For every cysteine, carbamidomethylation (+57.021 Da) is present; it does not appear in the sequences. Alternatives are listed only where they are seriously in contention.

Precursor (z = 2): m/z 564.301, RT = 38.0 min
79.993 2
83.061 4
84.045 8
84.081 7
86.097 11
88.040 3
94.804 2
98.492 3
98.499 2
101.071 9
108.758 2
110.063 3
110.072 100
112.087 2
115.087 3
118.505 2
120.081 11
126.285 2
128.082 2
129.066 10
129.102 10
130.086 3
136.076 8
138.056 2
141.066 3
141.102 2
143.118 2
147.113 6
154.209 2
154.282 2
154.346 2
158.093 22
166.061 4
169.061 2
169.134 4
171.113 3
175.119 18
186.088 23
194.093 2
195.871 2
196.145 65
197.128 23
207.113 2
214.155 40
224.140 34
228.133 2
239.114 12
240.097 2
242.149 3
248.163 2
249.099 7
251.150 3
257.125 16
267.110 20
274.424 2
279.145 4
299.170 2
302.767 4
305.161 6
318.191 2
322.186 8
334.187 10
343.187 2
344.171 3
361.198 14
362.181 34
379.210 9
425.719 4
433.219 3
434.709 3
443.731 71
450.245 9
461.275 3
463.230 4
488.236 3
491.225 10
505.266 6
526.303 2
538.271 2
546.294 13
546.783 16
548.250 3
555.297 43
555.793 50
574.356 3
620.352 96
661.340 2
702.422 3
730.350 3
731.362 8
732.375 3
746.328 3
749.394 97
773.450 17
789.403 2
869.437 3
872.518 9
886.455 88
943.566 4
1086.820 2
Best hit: QIHEGLQFR (99%)
Modified residues: none
Intensity explained: 70%
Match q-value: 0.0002
Protein: Leucine-rich PPR motif-containing protein, mitochondrial (bsf, Q9VJ86)
Location: 540-548
Organism: Drosophila melanogaster
Precursor neutral mass: 1126.587 Da
Order not fixed by the main ion series: Q1-I2, G5-L6
Labelled peaks:
m/z 175.119: y1
m/z 322.186: y2
m/z 450.245: y3
m/z 620.352: y5
m/z 749.394: y6
m/z 886.455: y7
m/z 443.731: y7²⁺
m/z 242.149: b2
m/z 379.210: b3
m/z 158.093: y1-NH3
m/z 305.161: y2-NH3
m/z 433.219: y3-NH3
m/z 732.375: y6-NH3
m/z 869.437: y7-NH3
m/z 224.140: b2-H2O
m/z 361.198: b3-H2O
m/z 362.181: b3-NH3
m/z 491.225: b4-NH3
m/z 548.250: b5-NH3
m/z 101.071: a1
m/z 214.155: a2
m/z 555.297: precursor-H2O²⁺
m/z 555.793: precursor-NH3²⁺
m/z 143.118: internal GL-CO
m/z 171.113: internal GL
m/z 239.114: internal HE-CO
m/z 249.099: internal HE-H2O
m/z 251.150: internal IH
m/z 267.110: internal HE
m/z 299.170: internal GLQ
m/z 84.045: E-H2O immonium
m/z 86.097: L/I immonium
m/z 110.072: H immonium
m/z 112.087: R-NH3 immonium
m/z 120.081: F immonium

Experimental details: The sample was obtained from Drosophila melanogaster. Experimental condition: material: flight muscle. Proteins were digested with trypsin. Instrument: Q Exactive HF, HCD.